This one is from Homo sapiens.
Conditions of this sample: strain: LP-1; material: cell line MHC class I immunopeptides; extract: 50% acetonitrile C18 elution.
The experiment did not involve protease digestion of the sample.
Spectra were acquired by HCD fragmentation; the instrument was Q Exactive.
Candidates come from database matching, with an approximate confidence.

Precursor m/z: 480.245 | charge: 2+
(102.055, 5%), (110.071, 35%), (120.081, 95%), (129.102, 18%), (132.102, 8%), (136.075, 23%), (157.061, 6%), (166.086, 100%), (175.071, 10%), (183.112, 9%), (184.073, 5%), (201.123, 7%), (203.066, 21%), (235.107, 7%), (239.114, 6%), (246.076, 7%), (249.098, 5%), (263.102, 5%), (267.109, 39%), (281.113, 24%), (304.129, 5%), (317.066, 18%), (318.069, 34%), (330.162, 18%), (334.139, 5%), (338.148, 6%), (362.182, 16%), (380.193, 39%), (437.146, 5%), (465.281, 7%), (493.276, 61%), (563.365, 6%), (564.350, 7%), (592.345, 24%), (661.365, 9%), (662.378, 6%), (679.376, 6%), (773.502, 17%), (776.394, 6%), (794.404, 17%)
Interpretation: HEILVSDF, 0.99
Molecular formula: C44H66N10O14 | Intensity explained: 72% | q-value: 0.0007 | From protein: Centrosomal protein POC5 (POC5, Q8NA72) | Protein's organism: Homo sapiens
Peak annotations:
* 102.055 = E immonium
* 110.071 = H immonium
* 120.081 = F immonium
* 166.086 = y1
* 175.071 = internal SD-CO
* 203.066 = internal SD
* 239.114 = a2
* 249.098 = b2-H2O
* 263.102 = y2-H2O
* 267.109 = b2
* 281.113 = y2
* 362.182 = b3-H2O
* 380.193 = b3
* 465.281 = a4
* 493.276 = b4
* 564.350 = a5
* 592.345 = b5
* 661.365 = b6-H2O
* 679.376 = b6
* 776.394 = b7-H2O
* 794.404 = b7